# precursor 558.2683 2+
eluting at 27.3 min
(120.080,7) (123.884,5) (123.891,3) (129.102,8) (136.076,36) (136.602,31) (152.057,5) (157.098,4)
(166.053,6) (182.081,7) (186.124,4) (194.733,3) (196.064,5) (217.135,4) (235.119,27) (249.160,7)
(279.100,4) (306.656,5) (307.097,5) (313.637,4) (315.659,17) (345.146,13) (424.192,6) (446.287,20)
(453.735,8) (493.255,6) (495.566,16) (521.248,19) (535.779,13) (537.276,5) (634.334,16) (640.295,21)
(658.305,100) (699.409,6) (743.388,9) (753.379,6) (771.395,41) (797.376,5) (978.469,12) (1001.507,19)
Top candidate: HPTQGHLYY
Reliability: 99%
Could also be: nothing close
Formula: C52H70N14O14; Theoretical neutral mass: 1114.5196 Da; Share of listed intensity explained: 57%; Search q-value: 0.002; Source protein: Transcriptional-regulating factor 1 (TRERF1, Q96PN7); Location: 226-234; Organism: Homo sapiens; Observed mass: 1114.522 Da
Explained peaks: imm Y = 136.076 | y1 = 182.081 | b2 = 235.119 | y2 = 345.146 | internal TQGH = 424.192 | a5 = 493.255 | b5 = 521.248 | internal PTQGHL = 634.334 | b6-H2O = 640.295 | b6 = 658.305 | b7-H2O = 753.379 | b7 = 771.395 | y8 = 978.469

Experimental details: The analysed material came from Homo sapiens. Experimental condition: strain: C1R.B*35:01; material: B-lymphoblastoid cells; genotype: transfected with HLA-B*35:01; treatment: uninfected; extract: HLA class I peptides immunopurified with W6/32 antibody; fraction: pool 3. Data were acquired on peptides that had not been treated with a protease. Source instrument: Q Exactive.